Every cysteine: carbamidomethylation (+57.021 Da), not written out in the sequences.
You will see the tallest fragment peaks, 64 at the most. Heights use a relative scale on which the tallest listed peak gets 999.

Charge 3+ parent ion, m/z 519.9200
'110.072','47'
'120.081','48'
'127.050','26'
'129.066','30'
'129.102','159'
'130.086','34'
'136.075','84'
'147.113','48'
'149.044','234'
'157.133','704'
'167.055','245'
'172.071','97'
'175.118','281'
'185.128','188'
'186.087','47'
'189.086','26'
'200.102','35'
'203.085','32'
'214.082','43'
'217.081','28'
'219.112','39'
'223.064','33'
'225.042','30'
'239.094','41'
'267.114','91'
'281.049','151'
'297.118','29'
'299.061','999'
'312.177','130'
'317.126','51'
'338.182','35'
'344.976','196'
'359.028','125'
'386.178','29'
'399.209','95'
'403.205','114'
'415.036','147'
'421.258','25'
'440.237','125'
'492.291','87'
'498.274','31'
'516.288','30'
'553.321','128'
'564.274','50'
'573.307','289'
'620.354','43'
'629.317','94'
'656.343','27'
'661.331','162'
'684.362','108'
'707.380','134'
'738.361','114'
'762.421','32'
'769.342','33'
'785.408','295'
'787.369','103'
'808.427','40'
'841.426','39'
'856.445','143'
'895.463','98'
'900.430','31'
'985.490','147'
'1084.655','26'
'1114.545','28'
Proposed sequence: ALGNSEEATMLQHR via the M+1 peak
Match confidence: strong, 90%
PTMs: none
Monoisotopic mass: 1555.7413 Da
Backbone bonds with an ion: 9 of 13
From protein: Utrophin (UTRN, P46939)
Protein positions: 2519-2532
Taxon: Homo sapiens
Stretches of unproven order: A1-L2, G3-E6
Marked peaks: Imm-H 110.072, a2 157.133, y1 175.118, b2 185.128, y2 312.177, b4-H2O 338.182, y3 440.237, y4 553.321, y5 684.362, y6 785.408, y7 856.445, y8 985.490

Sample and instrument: The origin of the sample is Homo sapiens. Sample conditions: material: cultured cells; fraction: HILIC fraction 11. Protein digestion was performed with trypsin. Fragmentation: HCD.